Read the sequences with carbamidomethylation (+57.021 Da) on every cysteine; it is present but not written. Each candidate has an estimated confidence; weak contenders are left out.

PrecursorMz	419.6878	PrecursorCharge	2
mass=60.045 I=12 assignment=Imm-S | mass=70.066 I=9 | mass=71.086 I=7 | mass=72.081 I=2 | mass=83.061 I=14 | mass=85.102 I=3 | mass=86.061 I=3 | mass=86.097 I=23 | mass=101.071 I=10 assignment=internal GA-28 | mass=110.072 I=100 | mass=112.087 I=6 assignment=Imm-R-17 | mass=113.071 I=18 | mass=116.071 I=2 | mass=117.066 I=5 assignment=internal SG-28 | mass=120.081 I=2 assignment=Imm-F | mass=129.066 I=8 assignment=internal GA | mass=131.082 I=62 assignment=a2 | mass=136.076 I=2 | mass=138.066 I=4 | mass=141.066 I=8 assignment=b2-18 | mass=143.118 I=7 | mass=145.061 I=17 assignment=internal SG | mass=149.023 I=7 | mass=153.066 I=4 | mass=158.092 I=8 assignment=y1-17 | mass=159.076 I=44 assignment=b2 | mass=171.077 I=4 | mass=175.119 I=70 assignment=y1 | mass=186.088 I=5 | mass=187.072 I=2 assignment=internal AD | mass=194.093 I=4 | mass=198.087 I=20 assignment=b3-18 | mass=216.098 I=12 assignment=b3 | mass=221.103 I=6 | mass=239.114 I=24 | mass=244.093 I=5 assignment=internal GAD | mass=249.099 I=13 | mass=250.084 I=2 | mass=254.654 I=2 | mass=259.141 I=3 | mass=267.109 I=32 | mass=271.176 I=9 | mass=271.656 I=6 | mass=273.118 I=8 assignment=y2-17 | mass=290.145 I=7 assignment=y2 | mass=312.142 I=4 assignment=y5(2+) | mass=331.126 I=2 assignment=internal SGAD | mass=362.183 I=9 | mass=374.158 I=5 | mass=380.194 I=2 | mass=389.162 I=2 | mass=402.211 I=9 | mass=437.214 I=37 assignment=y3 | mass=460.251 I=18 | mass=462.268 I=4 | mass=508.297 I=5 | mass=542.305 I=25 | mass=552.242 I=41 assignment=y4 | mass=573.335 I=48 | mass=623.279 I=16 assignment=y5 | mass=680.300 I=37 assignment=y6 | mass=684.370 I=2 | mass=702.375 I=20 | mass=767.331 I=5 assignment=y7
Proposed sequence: ASGADFDR (0.99)
Mods: none
Elemental formula: C34H51N11O14
Precursor error: -0.8 ppm
Matched intensity: 49%
Bonds covered: 7 of 7
Organism: Frankia alni
Order not fixed by the main ion series: none
Looks chimeric with: HEIGIDR (2+, m/z 420.22): b2 267.109, b3 380.194, y4 460.251, y5 573.335, y6 702.375

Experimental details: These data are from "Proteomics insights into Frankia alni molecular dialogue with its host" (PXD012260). The sample was taken from Frankia alni ACN14a. Sample details: strain: ACN14a. The digest was prepared with trypsin. The measurements were made on Q Exactive.